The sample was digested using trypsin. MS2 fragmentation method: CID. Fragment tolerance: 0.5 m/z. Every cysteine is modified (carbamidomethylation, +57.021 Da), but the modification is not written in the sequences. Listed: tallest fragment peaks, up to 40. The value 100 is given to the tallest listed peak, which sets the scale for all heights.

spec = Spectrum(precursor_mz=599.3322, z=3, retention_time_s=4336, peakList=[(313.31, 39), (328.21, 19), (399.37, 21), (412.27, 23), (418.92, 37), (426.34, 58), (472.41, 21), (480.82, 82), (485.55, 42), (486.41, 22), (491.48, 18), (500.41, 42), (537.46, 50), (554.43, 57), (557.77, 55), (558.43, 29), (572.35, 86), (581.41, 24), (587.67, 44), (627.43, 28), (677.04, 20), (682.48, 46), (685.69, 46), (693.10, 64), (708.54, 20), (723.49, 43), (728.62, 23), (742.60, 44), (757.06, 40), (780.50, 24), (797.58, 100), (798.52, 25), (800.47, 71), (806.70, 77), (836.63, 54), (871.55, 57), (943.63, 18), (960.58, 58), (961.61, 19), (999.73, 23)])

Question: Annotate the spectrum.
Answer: 313.31 = y2 +QR(+10), 426.34 = y3 +I, 554.43 = y4 +Q, 682.48 = y5 +Q, 797.58 = y6 +D, 399.37 = y6 2+, 960.58 = y7 +Y, 480.82 = y7 2+, 537.46 = y8 2+ +L, 693.10 = y11 2+ +PTL, 757.06 = y12 2+ +Q, 412.27 = b3 +FK(+8)Q, 723.49 = b6 +PTL, 836.63 = b7 +L, 418.92 = b7 2+, 999.73 = b8 +Y, 500.41 = b8 2+, 557.77 = b9 2+ +D, 742.60 = b12 2+ +QQI, 806.70 = b13 2+ +Q, 780.50 = y6-NH3, 677.04 = b11-H2O 2+, 491.48 = b8-H2O 2+ or b4-H2O, 798.52 = y6 isotope, 961.61 = y7 isotope

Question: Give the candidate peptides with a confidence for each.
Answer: FK(+8)QPTLLYDQQIQR(+10)
Conf.: almost certain

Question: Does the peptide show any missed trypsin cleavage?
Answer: Count: 0.

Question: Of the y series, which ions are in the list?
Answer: y2, y3, y4, y5, y6, y7, y8, y11 and y12.

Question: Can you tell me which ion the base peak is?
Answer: The peak at m/z 797.58 is assigned to y6, which represents the last 6 residues (DQQIQR), charge 1+.

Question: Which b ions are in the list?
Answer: b3, b6, b7, b8, b9, b12 and b13.